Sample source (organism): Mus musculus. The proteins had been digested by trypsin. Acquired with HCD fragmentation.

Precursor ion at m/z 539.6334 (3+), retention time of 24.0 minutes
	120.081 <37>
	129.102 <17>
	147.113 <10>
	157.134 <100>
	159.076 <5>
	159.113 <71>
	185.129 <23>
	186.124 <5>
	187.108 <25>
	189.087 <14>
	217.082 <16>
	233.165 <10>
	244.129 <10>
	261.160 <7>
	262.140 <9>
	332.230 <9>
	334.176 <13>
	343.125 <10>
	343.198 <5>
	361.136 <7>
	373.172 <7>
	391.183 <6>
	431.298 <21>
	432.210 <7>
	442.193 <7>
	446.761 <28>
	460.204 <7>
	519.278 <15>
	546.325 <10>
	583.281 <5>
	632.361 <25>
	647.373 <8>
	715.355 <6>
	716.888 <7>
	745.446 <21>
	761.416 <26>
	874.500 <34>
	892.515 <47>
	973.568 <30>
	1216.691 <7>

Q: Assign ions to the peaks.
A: 157.134 -> a2+, 874.500 -> y8+, 973.568 -> y9+, 761.416 -> y7+, 185.129 -> b2+, 431.298 -> y4+, 129.102 -> y1-H2O+, 147.113 -> y1+, 244.129 -> internal SGV, 546.325 -> y5+, 332.230 -> y3+, 647.373 -> y6+, 373.172 -> internal ESGV, 361.136 -> internal SESG, 716.888 -> y14++, 1216.691 -> y12+, 343.198 -> internal SGVV

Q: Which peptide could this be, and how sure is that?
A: AISESGVVINTN[Deamidated]VGKK (99%)

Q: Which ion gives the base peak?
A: It is a2+ at m/z 157.134: the first 2 residues (AI), charge 1+, minus CO.

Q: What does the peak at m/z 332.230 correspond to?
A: Peak at m/z 332.230, assigned y3+: the last 3 residues (GKK), charge 1+.

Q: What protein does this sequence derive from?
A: Carboxylesterase 1C (Ces1c, P23953), residues 243 to 258.

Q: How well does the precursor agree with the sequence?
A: We calculate m/z 539.6333, so the error is +0.2 ppm.